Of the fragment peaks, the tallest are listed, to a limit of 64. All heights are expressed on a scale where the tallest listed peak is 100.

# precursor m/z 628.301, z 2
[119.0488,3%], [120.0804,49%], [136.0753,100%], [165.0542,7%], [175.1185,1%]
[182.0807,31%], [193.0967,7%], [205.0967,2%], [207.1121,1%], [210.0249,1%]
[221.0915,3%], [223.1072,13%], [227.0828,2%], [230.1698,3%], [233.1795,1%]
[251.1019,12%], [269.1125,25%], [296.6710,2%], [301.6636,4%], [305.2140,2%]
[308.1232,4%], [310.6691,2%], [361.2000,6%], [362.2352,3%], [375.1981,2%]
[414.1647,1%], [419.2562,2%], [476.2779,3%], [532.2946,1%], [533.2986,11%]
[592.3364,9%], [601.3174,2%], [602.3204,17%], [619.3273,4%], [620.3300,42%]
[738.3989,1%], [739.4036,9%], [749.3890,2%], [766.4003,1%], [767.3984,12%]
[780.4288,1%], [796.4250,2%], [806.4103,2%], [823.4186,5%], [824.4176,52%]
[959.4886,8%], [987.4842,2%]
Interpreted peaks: 182.0807 = y1, 269.1125 = y2, 362.2352 = b1, 419.2562 = b2, 476.2779 = b3, 533.2986 = b4, 620.3300 = b5, 767.3984 = b6, 824.4176 = b7, 987.4842 = b8, 251.1019 = y2-H2O, 414.1647 = y3-H2O, 602.3204 = b5-H2O, 749.3890 = b6-H2O, 806.4103 = b7-H2O, 592.3364 = a5, 739.4036 = a6, 796.4250 = a7, 959.4886 = a8, 193.0967 = int(GY-CO), 205.0967 = int(FG), 221.0915 = int(GY), 308.1232 = int(GYS), 120.0804 = F immonium, 136.0753 = Y immonium, 305.2140 = intact tag
Match: [+304.2071]-GGGGSFGYSY (0.99)
Modifications: a TMTpro tag on the N-terminus
Elemental formula: C51[13C]7H79N11[15N]2O18
Calculated mass: 1254.5842 Da
Matched intensity: 86%
Specificity: one end was not made by the enzyme

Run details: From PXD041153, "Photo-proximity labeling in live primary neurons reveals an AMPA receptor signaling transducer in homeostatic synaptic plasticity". Conditions of this sample: organism: Rattus norvegicus; material: primary neurons. Proteins were digested with trypsin. Spectra from Orbitrap Exploris 480. Note that fragments of known charge are reported as if singly charged.